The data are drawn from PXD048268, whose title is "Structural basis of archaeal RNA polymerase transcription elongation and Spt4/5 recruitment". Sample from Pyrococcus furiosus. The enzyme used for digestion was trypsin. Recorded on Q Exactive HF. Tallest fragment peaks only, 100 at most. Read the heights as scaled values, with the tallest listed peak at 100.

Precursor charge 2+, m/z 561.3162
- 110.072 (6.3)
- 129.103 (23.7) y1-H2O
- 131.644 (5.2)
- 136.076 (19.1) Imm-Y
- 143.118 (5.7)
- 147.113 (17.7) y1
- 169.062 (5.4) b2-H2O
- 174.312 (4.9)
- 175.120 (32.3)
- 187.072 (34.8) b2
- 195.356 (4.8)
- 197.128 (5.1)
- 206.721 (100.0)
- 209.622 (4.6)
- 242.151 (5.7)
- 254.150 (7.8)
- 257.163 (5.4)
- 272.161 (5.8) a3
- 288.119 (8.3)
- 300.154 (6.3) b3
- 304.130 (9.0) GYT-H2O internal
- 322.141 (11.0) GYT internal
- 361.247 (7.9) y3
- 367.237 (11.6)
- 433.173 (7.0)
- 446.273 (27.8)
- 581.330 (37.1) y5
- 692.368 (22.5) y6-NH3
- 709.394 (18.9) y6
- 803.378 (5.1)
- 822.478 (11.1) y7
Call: EGIIQGYTIK
Confidence: 99%
Theoretical neutral mass: 1120.6128 Da; Precursor mass error: +4.5 ppm; Intensity explained: 48%; Measured neutral mass: 1120.618 Da; Order taken from the database: E1-G2, G6-Y7, T8-I9